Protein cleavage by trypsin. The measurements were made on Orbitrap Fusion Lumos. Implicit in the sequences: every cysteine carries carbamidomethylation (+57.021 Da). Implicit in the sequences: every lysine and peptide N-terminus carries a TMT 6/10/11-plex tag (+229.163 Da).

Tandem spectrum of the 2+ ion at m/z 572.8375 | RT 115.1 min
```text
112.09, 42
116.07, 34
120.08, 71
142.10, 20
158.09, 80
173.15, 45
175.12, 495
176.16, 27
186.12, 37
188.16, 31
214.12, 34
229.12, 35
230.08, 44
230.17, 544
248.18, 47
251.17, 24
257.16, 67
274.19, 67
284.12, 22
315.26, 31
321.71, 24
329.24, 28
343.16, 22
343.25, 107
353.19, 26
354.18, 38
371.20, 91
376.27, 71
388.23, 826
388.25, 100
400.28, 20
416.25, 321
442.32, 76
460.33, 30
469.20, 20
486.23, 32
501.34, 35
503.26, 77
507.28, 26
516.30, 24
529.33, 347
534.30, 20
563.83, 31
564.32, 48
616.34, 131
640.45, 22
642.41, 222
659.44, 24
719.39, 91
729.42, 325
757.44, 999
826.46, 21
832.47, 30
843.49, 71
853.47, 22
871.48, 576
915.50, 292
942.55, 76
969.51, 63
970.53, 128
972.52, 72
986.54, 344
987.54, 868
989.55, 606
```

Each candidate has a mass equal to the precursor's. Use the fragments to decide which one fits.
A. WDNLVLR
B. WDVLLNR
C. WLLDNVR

WLLDNVR (C). In terms of matched b and y ions, the counts are 3 for A, 3 for B and 11 for C.

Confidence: 0.99
Fragment matches: 112.09 (Imm-R-NH3), 158.09 (y1-NH3), 175.12 (y1), 186.12 (NV-CO internal), 214.12 (NV internal), 229.12 (LD internal), 230.08 (DN internal), 230.17 (cleaved tag), 257.16 (y2-NH3), 274.19 (y2), 343.16 (LDN internal), 371.20 (y3-NH3), 388.23 (y3), 388.25 (a1), 416.25 (b1), 486.23 (y4-NH3), 501.34 (a2), 503.26 (y4), 529.33 (b2), 563.83 (precursor-H2O 2+), 564.32 (precursor-NH3 2+), 616.34 (y5), 642.41 (b3), 729.42 (y6), 757.44 (b4), 843.49 (a5), 853.47 (b5-H2O), 871.48 (b5)